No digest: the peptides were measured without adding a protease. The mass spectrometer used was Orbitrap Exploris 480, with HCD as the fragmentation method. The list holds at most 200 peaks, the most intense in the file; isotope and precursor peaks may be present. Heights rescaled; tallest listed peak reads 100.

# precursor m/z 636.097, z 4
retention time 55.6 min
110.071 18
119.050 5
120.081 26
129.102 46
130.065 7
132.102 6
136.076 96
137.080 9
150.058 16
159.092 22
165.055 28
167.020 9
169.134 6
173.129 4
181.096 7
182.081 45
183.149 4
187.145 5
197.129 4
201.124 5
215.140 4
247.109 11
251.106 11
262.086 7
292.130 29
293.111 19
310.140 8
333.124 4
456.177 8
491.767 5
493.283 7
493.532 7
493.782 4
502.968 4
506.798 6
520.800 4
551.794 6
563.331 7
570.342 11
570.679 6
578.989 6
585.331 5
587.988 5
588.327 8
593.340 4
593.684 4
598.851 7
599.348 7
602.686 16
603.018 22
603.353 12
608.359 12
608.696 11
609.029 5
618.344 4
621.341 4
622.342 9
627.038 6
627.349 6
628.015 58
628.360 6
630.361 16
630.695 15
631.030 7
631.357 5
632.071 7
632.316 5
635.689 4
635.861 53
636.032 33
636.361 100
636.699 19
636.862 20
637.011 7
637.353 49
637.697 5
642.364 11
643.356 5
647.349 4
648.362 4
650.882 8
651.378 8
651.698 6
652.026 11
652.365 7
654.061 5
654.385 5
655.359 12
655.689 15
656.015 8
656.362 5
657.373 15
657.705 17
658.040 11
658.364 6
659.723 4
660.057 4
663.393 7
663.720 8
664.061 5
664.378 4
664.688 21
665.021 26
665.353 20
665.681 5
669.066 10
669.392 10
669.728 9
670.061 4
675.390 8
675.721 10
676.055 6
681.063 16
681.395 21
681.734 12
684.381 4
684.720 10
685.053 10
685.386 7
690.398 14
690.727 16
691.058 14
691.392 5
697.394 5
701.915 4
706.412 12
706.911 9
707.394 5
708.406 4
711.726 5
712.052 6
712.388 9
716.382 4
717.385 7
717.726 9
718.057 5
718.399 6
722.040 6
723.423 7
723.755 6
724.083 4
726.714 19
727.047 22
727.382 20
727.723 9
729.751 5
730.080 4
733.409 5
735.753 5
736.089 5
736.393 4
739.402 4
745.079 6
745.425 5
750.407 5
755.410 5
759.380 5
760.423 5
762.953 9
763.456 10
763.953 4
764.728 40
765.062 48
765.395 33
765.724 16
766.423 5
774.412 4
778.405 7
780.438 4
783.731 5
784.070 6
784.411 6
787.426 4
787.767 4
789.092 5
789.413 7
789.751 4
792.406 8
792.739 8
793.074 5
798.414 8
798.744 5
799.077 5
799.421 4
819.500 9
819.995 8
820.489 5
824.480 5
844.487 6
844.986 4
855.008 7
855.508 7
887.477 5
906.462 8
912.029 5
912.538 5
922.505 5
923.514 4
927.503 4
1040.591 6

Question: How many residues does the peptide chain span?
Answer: Its length is 22 residues.

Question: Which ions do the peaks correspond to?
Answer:
136.08 → imm(Y)
137.08 → imm(Y) isotope
182.08 → y1+
292.13 → y2-H2O+
293.11 → y2-NH3+
310.14 → y2+
333.12 → int(ANM(ox))
456.18 → y3-NH3+
563.33 → b10++
570.34 → b16+++
570.68 → b16+++ isotope
598.85 → b11++
599.35 → b11++ isotope
608.36 → b17+++
608.70 → b17+++ isotope
609.03 → b17+++ 2nd isotope
642.36 → b12++
657.37 → b18+++
657.71 → b18+++ isotope
658.04 → b18+++ 2nd isotope
684.38 → b5+
690.40 → b19+++
690.73 → b19+++ isotope
691.06 → b19+++ 2nd isotope
691.39 → b19+++ 3rd isotope
697.39 → b13-H2O++
706.41 → b13++
706.91 → b13++ isotope
762.95 → b14++
763.46 → b14++ isotope
763.95 → b14++ 2nd isotope
780.44 → b6-NH3+
787.43 → b21+++
787.77 → b21+++ isotope
819.50 → b15++
820.00 → b15++ isotope
820.49 → b15++ 2nd isotope
855.01 → b16++
855.51 → b16++ isotope
912.03 → b17++
912.54 → b17++ isotope

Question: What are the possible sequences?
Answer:
  RNKERISVAAASKLLANM(ox)VYQY (confidence 0.99)

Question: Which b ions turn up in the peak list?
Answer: b5, b10, b11, b12, b13, b14, b15, b16, b17, b18, b19 and b21.